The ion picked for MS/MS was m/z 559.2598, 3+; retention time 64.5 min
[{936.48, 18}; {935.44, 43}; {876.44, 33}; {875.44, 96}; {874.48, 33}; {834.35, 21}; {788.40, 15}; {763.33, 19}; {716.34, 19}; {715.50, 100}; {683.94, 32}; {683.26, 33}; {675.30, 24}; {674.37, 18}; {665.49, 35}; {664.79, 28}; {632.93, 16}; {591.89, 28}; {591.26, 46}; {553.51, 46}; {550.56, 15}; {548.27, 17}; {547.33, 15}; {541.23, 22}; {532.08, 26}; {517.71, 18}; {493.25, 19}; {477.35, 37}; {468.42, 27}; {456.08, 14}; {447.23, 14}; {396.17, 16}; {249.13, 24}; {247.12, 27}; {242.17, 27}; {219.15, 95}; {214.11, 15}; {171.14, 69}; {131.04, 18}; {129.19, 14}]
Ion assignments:
548.27	y5
763.33	y7
834.35	y8
935.44	y9
468.42	y9++
517.71	y10++
591.26	y11++
664.79	y12++
715.50	y13++
477.35	y13+++
247.12	b2
219.15	a2
553.51	precursor-H2O+++
936.48	y9 M+1
Shortlist:
1) DMTM(+15.99)FVTASKDNTAK: 0.99
PTMs: oxidation on M4 | Chemical formula: C69H114N18O26S2 | Theoretical neutral mass: 1674.7593 Da | Error: -1.0 ppm | Protein: Eukaryotic translation initiation factor 3 subunit I (Eif3i, Q9QZD9) | Neutral mass: 1674.758 Da

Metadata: Sample: Mus musculus. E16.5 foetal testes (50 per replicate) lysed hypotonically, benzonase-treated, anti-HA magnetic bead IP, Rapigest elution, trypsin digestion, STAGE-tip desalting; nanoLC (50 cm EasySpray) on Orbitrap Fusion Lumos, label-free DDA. Experimental condition: material: foetal testis; time: embryonic day 16.5; genotype: wild type; treatment: benzonase; extract: anti-HA immunoprecipitation. Digested with trypsin. The measurements used Orbitrap Fusion Lumos as the mass spectrometer and HCD for fragmentation. The fragment scans are low resolution (about ±0.5 m/z).